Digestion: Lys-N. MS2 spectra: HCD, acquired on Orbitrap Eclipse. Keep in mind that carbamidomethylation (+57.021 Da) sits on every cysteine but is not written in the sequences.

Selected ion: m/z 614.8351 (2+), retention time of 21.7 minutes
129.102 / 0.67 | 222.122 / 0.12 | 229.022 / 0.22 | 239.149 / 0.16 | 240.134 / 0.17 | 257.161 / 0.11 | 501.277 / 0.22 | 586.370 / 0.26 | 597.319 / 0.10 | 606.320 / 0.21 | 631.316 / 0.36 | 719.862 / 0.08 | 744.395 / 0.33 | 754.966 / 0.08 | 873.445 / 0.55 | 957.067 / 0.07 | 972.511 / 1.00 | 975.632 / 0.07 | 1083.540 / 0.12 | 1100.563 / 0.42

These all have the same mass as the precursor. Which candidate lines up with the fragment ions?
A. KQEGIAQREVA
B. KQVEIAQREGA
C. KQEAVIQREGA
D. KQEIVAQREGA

Choice B, KQVEIAQREGA. Matched b and y ions by option: 3 for A, 6 for B, 3 for C and 4 for D.

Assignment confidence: confident
Peaks accounted for: 972.511 = y9, 873.445 = y8, 1100.563 = y10, 631.316 = y6, 744.395 = y7, 606.320 = prec-NH3++, 240.134 = b2-NH3, 239.149 = b2-H2O, 1083.540 = y10-NH3, 257.161 = b2